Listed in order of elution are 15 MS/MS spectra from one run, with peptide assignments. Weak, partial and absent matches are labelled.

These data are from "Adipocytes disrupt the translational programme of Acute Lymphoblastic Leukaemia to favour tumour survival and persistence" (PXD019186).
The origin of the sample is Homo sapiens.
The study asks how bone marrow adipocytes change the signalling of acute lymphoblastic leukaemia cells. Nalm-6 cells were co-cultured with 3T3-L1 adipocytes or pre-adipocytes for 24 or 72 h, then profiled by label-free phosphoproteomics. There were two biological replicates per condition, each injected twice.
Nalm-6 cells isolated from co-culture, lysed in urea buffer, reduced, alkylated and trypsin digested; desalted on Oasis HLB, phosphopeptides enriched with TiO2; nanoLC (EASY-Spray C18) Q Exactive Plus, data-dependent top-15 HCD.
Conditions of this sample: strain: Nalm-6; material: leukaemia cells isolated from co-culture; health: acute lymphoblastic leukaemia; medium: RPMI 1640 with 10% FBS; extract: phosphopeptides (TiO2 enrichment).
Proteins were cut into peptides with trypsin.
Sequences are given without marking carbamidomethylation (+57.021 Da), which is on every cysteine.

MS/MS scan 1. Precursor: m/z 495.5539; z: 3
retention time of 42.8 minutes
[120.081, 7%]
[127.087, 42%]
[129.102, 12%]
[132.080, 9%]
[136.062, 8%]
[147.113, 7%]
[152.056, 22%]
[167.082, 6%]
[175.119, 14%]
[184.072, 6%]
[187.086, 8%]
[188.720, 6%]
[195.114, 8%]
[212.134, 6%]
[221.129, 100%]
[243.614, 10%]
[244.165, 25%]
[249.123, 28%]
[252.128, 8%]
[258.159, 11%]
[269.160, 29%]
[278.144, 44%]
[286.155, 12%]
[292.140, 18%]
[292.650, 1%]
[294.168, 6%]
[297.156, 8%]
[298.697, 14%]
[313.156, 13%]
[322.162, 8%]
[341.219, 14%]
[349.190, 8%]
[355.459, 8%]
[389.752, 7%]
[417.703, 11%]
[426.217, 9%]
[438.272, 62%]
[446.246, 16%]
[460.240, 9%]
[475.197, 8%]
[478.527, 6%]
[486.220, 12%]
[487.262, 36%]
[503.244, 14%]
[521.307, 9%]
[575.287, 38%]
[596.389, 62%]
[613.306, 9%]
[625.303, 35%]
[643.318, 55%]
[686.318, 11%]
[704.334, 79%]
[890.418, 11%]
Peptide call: unidentified

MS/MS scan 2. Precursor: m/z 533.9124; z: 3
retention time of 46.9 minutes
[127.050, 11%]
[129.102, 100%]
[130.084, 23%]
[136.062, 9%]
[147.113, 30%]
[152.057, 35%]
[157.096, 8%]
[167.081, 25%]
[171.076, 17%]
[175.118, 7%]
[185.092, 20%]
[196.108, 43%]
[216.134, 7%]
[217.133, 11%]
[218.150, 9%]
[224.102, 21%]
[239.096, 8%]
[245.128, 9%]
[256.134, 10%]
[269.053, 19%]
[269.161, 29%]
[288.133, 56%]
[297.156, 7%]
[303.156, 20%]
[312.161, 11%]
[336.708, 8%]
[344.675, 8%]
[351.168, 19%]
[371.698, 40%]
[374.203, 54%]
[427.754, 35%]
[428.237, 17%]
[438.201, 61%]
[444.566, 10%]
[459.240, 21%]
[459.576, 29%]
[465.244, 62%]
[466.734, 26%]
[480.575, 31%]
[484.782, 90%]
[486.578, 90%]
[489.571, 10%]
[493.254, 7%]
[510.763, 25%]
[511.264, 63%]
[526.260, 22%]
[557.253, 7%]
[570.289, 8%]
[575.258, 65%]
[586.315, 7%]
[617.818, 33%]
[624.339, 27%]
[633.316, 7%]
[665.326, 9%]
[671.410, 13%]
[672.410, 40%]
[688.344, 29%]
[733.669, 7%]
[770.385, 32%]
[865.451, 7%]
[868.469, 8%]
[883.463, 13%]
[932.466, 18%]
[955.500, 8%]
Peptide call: TS[Phospho]PSKSPFLHSGM[Oxidation]K [0.85]; alternatively T[Phospho]SPSKSPFLHSGM[Oxidation]K [0.15]
Localization is not certain.
Precursor mass error: -0.6 ppm; Intensity explained: 42%; From protein: AT-rich interactive domain-containing protein 1A (ARID1A, O14497); Taxon: Homo sapiens; Order not fixed by the main ion series: T1-S2, S4-S6, P7-F8, G12-M13
Peak annotations, assuming the first: y1-H2O = 129.102, y1-NH3 = 130.084, y1 = 147.113, b2-H3PO4 = 171.076, y5-CH4SO++ = 256.134, b2 = 269.053, y5++ = 288.133, y6++ = 344.675, y3 = 351.168, y4-CH4SO = 374.203, y4 = 438.201, y12+++ = 444.566, y8++ = 466.734, y5-CH4SO = 511.264, y5-H2O = 557.253, b6-H3PO4 = 570.289, y5 = 575.258, y11++ = 617.818, y6 = 688.344, y8-CH4SO = 868.469, y8 = 932.466, y9-CH4SO = 955.500

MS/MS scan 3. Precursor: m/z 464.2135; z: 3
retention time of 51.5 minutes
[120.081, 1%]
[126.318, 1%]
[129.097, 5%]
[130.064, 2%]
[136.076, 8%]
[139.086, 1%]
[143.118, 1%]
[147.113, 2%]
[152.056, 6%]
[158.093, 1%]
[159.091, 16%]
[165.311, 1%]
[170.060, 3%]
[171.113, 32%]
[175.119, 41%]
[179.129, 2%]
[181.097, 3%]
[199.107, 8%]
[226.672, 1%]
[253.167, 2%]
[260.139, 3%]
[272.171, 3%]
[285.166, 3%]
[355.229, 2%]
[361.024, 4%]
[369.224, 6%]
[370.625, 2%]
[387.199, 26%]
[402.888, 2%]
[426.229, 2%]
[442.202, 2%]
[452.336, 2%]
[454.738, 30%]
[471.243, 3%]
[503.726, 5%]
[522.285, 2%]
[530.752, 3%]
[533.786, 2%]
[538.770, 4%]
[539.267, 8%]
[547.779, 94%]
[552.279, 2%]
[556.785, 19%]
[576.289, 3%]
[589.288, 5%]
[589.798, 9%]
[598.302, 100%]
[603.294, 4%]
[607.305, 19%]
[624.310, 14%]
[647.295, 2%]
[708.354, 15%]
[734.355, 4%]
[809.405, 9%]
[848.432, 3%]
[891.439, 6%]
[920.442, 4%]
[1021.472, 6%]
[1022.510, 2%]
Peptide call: PTWGARPAS[Phospho]PDR [0.98]
Precursor mass error: -0.3 ppm; Intensity explained: 66%; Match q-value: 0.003; From protein: Protein KHNYN (KHNYN, O15037); Taxon: Homo sapiens; Order not fixed by the main ion series: G4-S9, P10-D11
Peak annotations: y1-NH3 = 158.093, immonium W = 159.091, a2 = 171.113, y1 = 175.119, b2-H2O = 181.097, b2 = 199.107, internal GAR = 285.166, y3 = 387.199, y8-H3PO4++ = 426.229, y9-H3PO4++ = 454.738, internal WGAR = 471.243, y9++ = 503.726, y10-H3PO4++ = 547.779, y11-H3PO4++ = 598.302, y6-H3PO4 = 624.310, y11++ = 647.295

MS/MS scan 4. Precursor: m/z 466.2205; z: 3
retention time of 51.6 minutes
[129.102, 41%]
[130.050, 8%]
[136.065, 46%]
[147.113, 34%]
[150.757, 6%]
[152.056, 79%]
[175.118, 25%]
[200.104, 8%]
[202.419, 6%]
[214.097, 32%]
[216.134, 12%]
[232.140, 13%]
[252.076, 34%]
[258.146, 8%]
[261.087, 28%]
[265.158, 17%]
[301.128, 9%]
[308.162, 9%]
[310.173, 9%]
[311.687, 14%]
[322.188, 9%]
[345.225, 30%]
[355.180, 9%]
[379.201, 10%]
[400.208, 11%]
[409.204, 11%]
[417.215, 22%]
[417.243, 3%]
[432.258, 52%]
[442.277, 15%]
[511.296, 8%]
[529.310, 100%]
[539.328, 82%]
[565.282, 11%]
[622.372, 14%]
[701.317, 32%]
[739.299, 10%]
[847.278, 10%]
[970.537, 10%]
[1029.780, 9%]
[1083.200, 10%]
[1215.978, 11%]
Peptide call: KSS[Phospho]LENEPSLGR [0.95]
Precursor mass error: +0.1 ppm; Intensity explained: 30%; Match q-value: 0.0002; From protein: N-acetyltransferase ESCO2 (ESCO2, Q56NI9); Taxon: Homo sapiens; Order not fixed by the main ion series: K1-S2, S3-N6
Peak annotations: y1 = 175.118, b2 = 216.134, y2 = 232.140, internal SLG = 258.146, y5++ = 265.158, y3 = 345.225, y4 = 432.258, y5-H2O = 511.296, y5 = 529.310, b6 = 739.299

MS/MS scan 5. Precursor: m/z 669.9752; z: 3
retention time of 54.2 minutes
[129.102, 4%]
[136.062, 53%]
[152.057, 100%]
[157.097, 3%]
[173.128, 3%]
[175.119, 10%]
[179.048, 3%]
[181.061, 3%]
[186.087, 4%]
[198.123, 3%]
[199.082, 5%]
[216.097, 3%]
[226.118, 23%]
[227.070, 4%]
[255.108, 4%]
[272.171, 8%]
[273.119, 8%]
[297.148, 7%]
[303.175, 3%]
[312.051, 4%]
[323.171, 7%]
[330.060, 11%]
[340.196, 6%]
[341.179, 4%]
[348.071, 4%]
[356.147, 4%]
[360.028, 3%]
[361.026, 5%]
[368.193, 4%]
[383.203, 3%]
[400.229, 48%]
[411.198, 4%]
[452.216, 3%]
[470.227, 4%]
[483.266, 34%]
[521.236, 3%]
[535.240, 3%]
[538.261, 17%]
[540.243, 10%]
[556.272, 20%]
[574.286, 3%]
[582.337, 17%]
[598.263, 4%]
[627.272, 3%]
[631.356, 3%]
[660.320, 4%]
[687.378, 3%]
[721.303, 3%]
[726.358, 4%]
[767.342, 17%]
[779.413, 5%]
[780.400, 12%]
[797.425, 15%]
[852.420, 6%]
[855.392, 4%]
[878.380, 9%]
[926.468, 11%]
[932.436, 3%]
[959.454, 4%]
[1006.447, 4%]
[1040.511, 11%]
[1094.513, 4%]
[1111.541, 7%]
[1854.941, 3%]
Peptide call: QGSITSPQANEQSVT[Phospho]PQR [0.99]
Precursor mass error: -1.0 ppm; Intensity explained: 41%; From protein: Serine/arginine repetitive matrix protein 2 (SRRM2, Q9UQ35); Taxon: Homo sapiens; Order not fixed by the main ion series: Q1-G2, I4-S6, P7-Q12, S13-T15
Peak annotations: y1 = 175.119, b2 = 186.087, b3-H2O = 255.108, b3 = 273.119, y2 = 303.175, b4-H2O = 368.193, y3-NH3 = 383.203, y3 = 400.229, internal PQAN = 411.198, b5-NH3 = 470.227, y4-H3PO4 = 483.266, internal PQANE = 540.243, b6-H2O = 556.272, b6 = 574.286, y5-H3PO4 = 582.337, y6 = 767.342, y7-H3PO4 = 797.425, b9-H2O = 852.420, y7-NH3 = 878.380, y8-H3PO4 = 926.468, y9-H3PO4 = 1040.511, y10-H3PO4 = 1111.541

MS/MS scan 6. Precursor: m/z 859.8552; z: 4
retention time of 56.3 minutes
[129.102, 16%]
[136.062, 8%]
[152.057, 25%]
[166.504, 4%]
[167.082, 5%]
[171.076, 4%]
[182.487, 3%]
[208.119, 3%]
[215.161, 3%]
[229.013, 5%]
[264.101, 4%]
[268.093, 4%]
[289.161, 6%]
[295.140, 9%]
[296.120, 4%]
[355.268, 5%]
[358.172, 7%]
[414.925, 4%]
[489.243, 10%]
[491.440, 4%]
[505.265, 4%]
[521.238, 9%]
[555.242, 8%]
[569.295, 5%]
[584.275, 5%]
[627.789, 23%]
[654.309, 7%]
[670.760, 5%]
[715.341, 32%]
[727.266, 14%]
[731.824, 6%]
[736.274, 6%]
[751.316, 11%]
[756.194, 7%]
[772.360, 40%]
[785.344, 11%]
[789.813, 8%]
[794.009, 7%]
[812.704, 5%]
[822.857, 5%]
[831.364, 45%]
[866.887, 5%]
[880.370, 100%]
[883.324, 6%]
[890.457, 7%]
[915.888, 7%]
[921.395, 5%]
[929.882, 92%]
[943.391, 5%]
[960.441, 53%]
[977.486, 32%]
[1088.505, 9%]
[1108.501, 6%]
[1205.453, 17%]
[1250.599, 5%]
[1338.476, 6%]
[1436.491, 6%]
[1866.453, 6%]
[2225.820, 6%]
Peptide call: RSS[Phospho]EEVDGQHPAQEEVPES[Phospho]PQTSGPEAENR [0.45]; alternatively RS[Phospho]SEEVDGQHPAQEEVPES[Phospho]PQTSGPEAENR [0.45]
Localization is not certain.
From protein: CapZ-interacting protein (RCSD1, Q6JBY9); Taxon: Homo sapiens
Peak annotations, assuming the first: y2 = 289.161, y6++ = 358.172, y4 = 489.243, internal PAQEE = 555.242, y11-H2O++ = 584.275, y12-H3PO4++ = 627.789, internal PAQEEV = 654.309, y6 = 715.341, b13++ = 751.316, y7 = 772.360, b7-H3PO4 = 785.344, y14++ = 789.813, b15-H3PO4++ = 831.364, b7 = 883.324, b16++ = 929.882, y9 = 960.441, y10 = 1088.505, b10 = 1205.453

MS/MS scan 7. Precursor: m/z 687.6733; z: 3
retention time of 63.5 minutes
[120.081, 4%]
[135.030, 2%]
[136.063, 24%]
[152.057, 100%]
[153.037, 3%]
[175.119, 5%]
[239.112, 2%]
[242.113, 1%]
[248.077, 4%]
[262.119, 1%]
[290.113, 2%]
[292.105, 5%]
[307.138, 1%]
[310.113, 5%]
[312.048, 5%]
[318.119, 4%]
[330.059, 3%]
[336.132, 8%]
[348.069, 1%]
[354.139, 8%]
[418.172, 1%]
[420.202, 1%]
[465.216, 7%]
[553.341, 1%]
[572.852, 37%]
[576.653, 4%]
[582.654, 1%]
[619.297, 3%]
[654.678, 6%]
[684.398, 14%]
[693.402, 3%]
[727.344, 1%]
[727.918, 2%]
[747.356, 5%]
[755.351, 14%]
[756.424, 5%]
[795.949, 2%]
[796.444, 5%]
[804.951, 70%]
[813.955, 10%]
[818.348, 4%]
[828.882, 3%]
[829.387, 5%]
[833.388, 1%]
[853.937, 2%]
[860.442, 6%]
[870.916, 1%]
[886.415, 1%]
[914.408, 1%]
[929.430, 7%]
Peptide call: unidentified

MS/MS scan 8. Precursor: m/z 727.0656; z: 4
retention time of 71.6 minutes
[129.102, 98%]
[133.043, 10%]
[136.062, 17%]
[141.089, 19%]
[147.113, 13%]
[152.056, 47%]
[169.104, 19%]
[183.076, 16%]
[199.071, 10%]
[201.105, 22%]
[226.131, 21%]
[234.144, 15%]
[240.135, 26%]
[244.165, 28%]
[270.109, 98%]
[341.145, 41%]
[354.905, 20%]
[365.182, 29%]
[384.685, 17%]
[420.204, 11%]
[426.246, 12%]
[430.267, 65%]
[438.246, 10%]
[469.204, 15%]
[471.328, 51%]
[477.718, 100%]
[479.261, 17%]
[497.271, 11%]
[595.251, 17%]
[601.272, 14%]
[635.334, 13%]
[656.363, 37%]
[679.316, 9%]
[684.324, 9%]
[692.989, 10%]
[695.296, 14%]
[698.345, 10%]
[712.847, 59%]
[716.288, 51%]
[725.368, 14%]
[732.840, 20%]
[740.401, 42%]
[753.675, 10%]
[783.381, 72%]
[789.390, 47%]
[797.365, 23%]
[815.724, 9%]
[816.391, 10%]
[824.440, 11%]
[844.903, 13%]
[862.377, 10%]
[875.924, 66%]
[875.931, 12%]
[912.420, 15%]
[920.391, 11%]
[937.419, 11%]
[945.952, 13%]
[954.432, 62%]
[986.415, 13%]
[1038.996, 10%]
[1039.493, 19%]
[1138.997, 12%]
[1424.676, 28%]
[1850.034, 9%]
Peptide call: KTAHNSEADLEESFNEHELEPSS[Phospho]PK [0.70]; alternatively KTAHNSEADLEESFNEHELEPS[Phospho]SPK [0.15]; alternatively another sequence or form [0.15]
Localization is not certain.
From protein: PHD finger protein 6 (PHF6, Q8IWS0); Taxon: Homo sapiens
Peak annotations, assuming the first: y1-H2O = 129.102, y1 = 147.113, y2 = 244.165, b7++ = 384.685, b8++ = 420.204, b4 = 438.246, b9-NH3++ = 469.204, b9++ = 477.718, y5-H3PO4 = 497.271, y5 = 595.251, b24+++ = 920.391, b9 = 954.432

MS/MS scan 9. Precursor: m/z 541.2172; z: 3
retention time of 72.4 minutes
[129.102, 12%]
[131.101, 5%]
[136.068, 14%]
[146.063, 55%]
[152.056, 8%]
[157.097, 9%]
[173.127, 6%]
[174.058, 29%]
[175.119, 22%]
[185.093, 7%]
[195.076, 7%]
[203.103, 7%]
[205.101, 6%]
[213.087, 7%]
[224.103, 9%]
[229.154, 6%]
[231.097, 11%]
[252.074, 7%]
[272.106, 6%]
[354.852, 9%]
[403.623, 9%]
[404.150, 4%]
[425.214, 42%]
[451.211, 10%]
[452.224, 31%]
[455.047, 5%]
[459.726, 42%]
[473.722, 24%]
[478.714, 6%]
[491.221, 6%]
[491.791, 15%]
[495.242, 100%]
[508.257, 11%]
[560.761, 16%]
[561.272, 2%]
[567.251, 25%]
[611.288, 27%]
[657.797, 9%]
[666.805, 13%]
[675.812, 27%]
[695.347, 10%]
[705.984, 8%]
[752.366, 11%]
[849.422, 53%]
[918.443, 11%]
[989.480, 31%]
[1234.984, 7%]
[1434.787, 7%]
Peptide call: [Acetyl]-METMAS[Phospho]PGKDNYR [0.99]
Precursor mass error: -1.0 ppm; Intensity explained: 70%; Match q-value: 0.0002; From protein: Importin subunit alpha-7 (KPNA6, O60684); Taxon: Homo sapiens; Order not fixed by the main ion series: E2-T3, M4-S6, N11-Y12
Peak annotations: a1 = 146.063, b1 = 174.058, y1 = 175.119, internal ET-CO = 203.103, internal ET-H2O = 213.087, internal ET = 231.097, b3 = 404.150, y7++ = 425.214, y3 = 452.224, y8-H3PO4++ = 459.726, y9-H3PO4++ = 495.242, y10-H3PO4++ = 560.761, y4 = 567.251, y11-H3PO4++ = 611.288, y12-H3PO4++ = 675.812, y5 = 695.347, y6 = 752.366, y7 = 849.422, y8-H3PO4 = 918.443, y9-H3PO4 = 989.480

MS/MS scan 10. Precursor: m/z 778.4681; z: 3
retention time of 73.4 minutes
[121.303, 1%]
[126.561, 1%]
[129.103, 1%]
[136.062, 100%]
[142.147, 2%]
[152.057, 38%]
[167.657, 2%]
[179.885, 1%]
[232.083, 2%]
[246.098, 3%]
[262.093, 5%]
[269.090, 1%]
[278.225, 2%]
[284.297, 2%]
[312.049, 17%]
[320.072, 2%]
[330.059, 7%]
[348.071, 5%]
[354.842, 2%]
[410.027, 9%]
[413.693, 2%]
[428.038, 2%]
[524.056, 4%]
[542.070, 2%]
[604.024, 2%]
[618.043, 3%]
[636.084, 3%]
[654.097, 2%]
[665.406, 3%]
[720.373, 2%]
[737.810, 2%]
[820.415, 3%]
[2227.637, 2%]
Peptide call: no confident match

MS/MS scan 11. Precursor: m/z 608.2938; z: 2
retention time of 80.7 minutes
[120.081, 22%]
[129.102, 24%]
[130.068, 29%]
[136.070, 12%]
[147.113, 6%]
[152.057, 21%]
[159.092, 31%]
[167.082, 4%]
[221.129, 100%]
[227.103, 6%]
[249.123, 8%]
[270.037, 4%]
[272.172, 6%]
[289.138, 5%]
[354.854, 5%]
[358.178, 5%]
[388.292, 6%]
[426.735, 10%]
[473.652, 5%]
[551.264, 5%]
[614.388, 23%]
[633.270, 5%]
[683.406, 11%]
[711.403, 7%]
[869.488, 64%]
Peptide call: TFWS[Phospho]PELKK [0.90]
Precursor mass error: -0.5 ppm; Intensity explained: 71%; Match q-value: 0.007; Order not fixed by the main ion series: T1-F2, W3-S4, P5-E6, L7-K8
Peak annotations: immonium F = 120.081, y1-H2O = 129.102, y1 = 147.113, immonium W = 159.092, a2 = 221.129, internal PE = 227.103, b2 = 249.123, y3 = 388.292, y5 = 614.388, y6-H3PO4 = 683.406, y7-H3PO4 = 869.488

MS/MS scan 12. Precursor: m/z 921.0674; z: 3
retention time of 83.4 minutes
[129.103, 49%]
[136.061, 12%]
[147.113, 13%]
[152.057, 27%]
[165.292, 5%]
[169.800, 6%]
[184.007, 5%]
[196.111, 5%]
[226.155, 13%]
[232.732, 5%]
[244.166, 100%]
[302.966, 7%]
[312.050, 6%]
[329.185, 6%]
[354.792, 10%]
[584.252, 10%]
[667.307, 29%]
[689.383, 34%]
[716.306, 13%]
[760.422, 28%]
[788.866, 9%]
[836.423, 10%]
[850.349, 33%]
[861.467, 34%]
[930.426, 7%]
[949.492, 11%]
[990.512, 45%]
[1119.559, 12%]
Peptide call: KSFSKEELMS[Phospho]S[Phospho]DLEETAGSTSIPK [0.60]; alternatively KSFS[Phospho]KEELMS[Phospho]SDLEETAGSTSIPK [0.05]; alternatively KS[Phospho]FSKEELMS[Phospho]SDLEETAGSTSIPK [0.05]; alternatively KSFS[Phospho]KEELMSS[Phospho]DLEETAGSTSIPK [0.05]; alternatively another sequence or form [0.25]
Localization is not certain.
Peak annotations, assuming the first: y1-H2O = 129.103, y1 = 147.113, y2-H2O = 226.155, y2 = 244.166, y7 = 689.383, b12-H3PO4++ = 716.306, y8 = 760.422, b7 = 836.423, y9 = 861.467, b8 = 949.492, y10 = 990.512, y11 = 1119.559

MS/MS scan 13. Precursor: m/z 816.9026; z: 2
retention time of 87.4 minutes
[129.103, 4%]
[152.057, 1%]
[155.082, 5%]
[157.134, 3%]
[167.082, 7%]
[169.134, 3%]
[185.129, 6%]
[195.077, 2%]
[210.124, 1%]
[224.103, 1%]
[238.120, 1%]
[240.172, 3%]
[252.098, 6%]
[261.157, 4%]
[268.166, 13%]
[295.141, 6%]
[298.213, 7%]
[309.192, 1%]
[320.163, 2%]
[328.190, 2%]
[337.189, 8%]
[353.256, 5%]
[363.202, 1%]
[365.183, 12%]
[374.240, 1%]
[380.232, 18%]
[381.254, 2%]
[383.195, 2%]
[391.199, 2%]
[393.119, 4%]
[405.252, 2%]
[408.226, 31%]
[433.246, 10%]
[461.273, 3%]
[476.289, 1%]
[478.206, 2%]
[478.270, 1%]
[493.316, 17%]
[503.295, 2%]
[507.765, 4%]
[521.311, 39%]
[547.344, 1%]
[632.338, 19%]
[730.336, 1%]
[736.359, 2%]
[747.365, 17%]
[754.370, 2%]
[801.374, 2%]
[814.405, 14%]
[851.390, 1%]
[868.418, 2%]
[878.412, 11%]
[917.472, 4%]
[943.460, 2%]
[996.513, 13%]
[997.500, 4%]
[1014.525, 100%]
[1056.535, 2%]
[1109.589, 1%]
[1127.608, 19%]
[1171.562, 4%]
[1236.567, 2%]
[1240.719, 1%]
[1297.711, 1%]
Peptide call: unknown

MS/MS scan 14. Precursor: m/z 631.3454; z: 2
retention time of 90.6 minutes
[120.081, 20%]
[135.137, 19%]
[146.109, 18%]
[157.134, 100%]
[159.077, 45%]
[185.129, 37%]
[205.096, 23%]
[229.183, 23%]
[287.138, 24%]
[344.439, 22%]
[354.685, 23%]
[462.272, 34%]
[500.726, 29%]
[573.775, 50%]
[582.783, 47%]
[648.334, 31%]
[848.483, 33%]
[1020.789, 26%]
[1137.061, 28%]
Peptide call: AITGASLADIMAK [0.75]; alternatively another sequence or form [0.25]
Peak annotations: a2 = 157.134, b2 = 185.129, y4 = 462.272, y6 = 648.334

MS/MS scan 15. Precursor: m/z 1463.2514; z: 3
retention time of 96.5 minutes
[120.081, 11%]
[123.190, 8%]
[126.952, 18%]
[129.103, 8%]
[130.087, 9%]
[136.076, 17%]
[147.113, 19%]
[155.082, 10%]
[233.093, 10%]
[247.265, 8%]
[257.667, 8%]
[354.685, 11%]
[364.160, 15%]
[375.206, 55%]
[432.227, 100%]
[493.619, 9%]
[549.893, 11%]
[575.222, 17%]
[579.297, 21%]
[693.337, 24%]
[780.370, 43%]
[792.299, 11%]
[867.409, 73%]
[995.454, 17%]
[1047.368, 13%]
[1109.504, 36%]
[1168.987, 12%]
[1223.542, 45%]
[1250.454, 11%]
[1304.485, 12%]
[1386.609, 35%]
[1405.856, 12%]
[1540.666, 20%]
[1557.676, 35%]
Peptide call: no reliable match